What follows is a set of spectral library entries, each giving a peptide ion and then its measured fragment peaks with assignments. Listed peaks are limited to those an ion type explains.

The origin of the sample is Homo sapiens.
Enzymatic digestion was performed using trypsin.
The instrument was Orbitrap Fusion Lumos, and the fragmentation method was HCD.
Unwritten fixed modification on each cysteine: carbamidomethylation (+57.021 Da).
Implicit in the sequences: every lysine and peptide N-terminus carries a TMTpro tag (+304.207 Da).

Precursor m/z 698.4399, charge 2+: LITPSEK
305.214 17 cleaved tag
390.304 18 a1
418.299 60 b1
451.320 24 y1
503.388 4 a2
531.383 44 b2
580.363 8 y2
614.420 5 b3-H2O
632.431 45 b3
667.395 5 y3
689.436 4 prec-H2O^2
764.448 100 y4
816.516 4 b5
847.485 3 y5-H2O
865.495 43 y5
945.558 9 b6
978.580 27 y6
Assignment confidence: 0.99

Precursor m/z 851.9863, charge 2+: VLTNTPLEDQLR
175.118 24 y1
305.214 21 cleaved tag
376.287 30 a1
404.282 78 b1
416.261 100 y3
517.366 26 b2
531.288 31 y4
732.456 16 b4
833.504 38 b5
842.980 18 prec-H2O^2
870.466 42 y7
971.513 17 y8
1085.556 20 y9
1186.603 52 y10
1287.710 19 b9
1299.687 81 y11
Assignment confidence: 0.99